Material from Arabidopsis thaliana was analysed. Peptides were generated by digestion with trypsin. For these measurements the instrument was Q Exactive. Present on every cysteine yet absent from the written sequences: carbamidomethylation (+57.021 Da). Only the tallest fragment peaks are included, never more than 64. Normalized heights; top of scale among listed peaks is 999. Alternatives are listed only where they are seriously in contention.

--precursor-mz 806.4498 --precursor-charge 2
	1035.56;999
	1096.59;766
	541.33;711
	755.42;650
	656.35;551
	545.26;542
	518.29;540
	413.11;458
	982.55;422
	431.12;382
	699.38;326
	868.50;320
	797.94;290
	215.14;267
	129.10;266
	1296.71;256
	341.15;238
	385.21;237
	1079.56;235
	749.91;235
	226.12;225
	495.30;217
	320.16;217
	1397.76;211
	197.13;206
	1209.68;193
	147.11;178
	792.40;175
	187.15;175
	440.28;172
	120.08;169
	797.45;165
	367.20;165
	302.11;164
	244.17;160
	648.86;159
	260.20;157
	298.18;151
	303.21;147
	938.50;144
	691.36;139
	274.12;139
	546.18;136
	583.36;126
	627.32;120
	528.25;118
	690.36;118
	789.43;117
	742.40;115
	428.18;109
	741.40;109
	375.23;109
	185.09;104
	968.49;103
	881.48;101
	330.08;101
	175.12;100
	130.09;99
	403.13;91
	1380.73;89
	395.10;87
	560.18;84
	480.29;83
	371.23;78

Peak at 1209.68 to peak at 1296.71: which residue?
With a residue mass of 87.03, serine (S) matches the gap of 87.03.

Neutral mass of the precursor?
In daltons, 1610.885, from (m/z − 1.00728) × 2.

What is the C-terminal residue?
Lysine [K].

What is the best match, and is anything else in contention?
{"LTTSLNNLVDTHRK": "99%"}

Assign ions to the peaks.
129.10 y1-H2O, 130.09 y1-NH3, 147.11 y1, 187.15 a2, 197.13 b2-H2O, 215.14 b2, 298.18 b3-H2O, 303.21 y2, 385.21 b4-H2O, 440.28 y3, 541.33 y4, 648.86 y11 2+, 656.35 y5, 699.38 y12 2+, 741.40 y13-NH3 2+, 749.91 y13 2+, 755.42 y6, 797.45 precursor-H2O 2+, 797.94 precursor-NH3 2+, 868.50 y7, 982.55 y8, 1079.56 y9-NH3, 1096.59 y9, 1209.68 y10, 1296.71 y11, 1380.73 y12-NH3, 1397.76 y12

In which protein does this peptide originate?
TSA1-like protein (NAI2, Q9LSB4), residues 544 to 557 (other genes whose proteins hold it: 2).

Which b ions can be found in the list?
b2.

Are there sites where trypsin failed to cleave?
1 in total, after R13.

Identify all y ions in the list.
y1, y2, y3, y4, y5, y6, y7, y8, y9, y10, y11, y12 and y13.